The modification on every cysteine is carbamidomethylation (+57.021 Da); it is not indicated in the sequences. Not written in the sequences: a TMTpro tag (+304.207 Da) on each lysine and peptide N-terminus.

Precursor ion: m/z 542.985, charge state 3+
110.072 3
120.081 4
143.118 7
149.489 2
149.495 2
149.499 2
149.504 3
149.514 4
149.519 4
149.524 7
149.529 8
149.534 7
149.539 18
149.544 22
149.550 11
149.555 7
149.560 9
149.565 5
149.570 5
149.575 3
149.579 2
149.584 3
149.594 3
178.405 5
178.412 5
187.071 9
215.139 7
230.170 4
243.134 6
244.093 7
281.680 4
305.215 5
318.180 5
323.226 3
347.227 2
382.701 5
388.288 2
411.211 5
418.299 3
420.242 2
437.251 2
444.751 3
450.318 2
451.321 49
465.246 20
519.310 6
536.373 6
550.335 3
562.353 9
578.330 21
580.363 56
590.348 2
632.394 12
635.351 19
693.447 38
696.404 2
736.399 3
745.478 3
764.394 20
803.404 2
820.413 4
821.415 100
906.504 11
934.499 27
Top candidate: CLGEGILEK
Confidence: secure, 99%
Molecular formula: C59[13C]14H125N13[15N]4O21S | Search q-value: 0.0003 | Protein: Kinesin-like protein KIF13A (KIF13A, Q9H1H9) | Order not fixed by the main ion series: none
Fragment matches:
110.072 3 none
120.081 4 none
143.118 7 none
149.489 2 none
149.495 2 none
149.499 2 none
149.504 3 none
149.514 4 none
149.519 4 none
149.524 7 none
149.529 8 none
149.534 7 none
149.539 18 none
149.544 22 none
149.550 11 none
149.555 7 none
149.560 9 none
149.565 5 none
149.570 5 none
149.575 3 none
149.579 2 none
149.584 3 none
149.594 3 none
178.405 5 none
178.412 5 none
187.071 9 int. GE
215.139 7 int. LE-CO
230.170 4 none
243.134 6 int. LE
244.093 7 int. GEG
281.680 4 y2-H2O++
305.215 5 whole tag
318.180 5 none
323.226 3 none
347.227 2 y3++
382.701 5 none
388.288 2 none
411.211 5 none
418.299 3 none
420.242 2 none
437.251 2 a1
444.751 3 none
450.318 2 none
451.321 49 y1
465.246 20 b1
519.310 6 none
536.373 6 none
550.335 3 a2
562.353 9 y2-H2O
578.330 21 b2
580.363 56 y2
590.348 2 none
632.394 12 none
635.351 19 b3
693.447 38 y3
696.404 2 none
736.399 3 a4
745.478 3 none
764.394 20 b4
803.404 2 b5-H2O
820.413 4 none
821.415 100 b5
906.504 11 a6
934.499 27 b6

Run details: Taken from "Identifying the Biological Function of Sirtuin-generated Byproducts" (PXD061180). The biological source of the sample is Homo sapiens. Sample conditions: strain: HCT116; material: cell lysate; extract: soluble fraction after 48-58 °C heat gradient; multiplexed treatments: water control, O-acetyl-ADP-ribose, ADP-ribose, nicotinamide, NAD, AMP (1 mM each). Proteins were proteolysed with trypsin. Setup: Orbitrap Fusion Lumos, HCD.